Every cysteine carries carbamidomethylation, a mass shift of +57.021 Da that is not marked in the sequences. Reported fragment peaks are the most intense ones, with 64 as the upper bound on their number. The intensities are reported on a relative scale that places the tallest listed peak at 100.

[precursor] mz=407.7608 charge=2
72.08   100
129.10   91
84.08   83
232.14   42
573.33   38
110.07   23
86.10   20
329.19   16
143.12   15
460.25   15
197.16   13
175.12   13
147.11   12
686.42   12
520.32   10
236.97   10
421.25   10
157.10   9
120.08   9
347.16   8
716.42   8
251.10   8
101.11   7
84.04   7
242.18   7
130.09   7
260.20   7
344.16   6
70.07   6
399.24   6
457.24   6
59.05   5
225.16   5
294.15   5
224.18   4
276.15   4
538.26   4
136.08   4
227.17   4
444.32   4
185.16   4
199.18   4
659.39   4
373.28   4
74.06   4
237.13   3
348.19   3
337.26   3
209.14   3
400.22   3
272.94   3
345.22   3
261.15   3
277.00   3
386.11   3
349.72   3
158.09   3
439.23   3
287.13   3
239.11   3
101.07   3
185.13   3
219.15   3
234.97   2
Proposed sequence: KLIIDGR
Probability correct: 99%
Formula: C36H67N11O10
Precursor error: -0.2 ppm
Explained intensity: 36%
Bonds covered: 6 of 6
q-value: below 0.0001
Precursor neutral mass: 813.507 Da
Order not shown by the fragments: none
Fragment ions: imm(K-17) 84.08, y2 232.14, y5 573.33, imm(L/I) 86.10, y4 460.25, y1 175.12, y6 686.42, y3 347.16, a1 101.11, b2 242.18, p-17^2 399.24, b2-17 225.16, b2-18 224.18, b3-18 337.26, y1-17 158.09

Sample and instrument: Organism(s): Bacillus atrophaeus ATCC 9372. Sample details: strain: ATCC 9372; material: spores; extract: SDS-PAGE single band, trypsin digest. The peptides result from digestion with trypsin. Instrument: Q Exactive HF.